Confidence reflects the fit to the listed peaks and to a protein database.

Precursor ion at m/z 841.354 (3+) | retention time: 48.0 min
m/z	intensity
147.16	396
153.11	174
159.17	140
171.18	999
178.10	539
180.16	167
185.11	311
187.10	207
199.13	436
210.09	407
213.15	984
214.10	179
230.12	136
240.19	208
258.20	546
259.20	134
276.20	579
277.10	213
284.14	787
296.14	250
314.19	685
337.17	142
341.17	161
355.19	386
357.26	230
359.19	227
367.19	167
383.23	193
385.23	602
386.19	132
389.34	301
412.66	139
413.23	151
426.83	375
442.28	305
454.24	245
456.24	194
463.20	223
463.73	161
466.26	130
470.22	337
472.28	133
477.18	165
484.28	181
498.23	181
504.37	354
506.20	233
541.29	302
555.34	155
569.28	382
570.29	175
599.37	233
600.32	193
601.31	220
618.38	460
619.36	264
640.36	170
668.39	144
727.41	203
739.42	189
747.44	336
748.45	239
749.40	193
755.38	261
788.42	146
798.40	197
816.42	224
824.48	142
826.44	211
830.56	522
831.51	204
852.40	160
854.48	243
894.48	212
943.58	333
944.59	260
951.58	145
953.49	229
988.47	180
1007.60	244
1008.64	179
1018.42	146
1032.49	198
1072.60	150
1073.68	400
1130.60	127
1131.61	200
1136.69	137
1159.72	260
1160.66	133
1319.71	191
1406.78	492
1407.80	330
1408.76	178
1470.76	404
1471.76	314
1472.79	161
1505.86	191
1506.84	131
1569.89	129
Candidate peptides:
  TPDAVDGC[+57.0215]HVSC[+57.0215]SELM[+15.9949]ENDIEK (confidence 99%)
Matched intensity: 35%
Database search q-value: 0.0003
Observed mass: 2521.040 Da
Peak labels:
171.18,a2
314.19,b3
385.23,b4
276.20,y2
258.20,y2-H2O
618.38,y5
199.13,b2
1470.76,y12
147.16,y1
504.37,y4
747.44,y6
1471.76,y12 M+1
389.34,y3
296.14,b3-H2O
1007.60,y8
599.37,b6
357.26,a4
816.42,b8
601.31,y5-NH3
894.48,y7
798.40,b8-H2O
484.28,b5
1008.64,y8 M+1
367.19,b4-H2O
477.18,b9²⁺
788.42,a8
1136.69,y9
386.19,b4 M+1
466.26,b5-H2O

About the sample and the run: Enzyme: trypsin. Tandem mass spectra were obtained by HCD. Fragment m/z values are accurate only to about 0.5.